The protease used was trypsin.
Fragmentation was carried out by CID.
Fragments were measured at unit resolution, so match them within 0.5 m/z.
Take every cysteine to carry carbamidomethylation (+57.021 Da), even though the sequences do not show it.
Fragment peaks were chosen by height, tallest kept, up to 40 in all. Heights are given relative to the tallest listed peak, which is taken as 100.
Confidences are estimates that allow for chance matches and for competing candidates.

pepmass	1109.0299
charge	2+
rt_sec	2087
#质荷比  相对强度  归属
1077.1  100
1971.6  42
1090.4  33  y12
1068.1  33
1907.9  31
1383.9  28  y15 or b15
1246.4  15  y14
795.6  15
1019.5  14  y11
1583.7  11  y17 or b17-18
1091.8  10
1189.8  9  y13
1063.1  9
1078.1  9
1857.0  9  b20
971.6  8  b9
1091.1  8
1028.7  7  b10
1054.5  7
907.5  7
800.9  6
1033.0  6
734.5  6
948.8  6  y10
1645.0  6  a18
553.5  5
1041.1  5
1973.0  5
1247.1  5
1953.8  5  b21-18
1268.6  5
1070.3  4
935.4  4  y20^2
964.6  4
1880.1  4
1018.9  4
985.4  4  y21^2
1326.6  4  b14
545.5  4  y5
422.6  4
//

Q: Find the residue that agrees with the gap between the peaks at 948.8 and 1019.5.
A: With a residue mass of 71.0, alanine (A) matches the gap of 70.7.

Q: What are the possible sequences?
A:
1) M(ox)TVQSAAEHGVAAGGMSAALDAR: almost certain

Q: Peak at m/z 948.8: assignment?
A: The peak at m/z 948.8 is y10: the last 10 residues (GGMSAALDAR), charge 1+.

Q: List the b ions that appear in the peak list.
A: b9, b10, b14 and b20.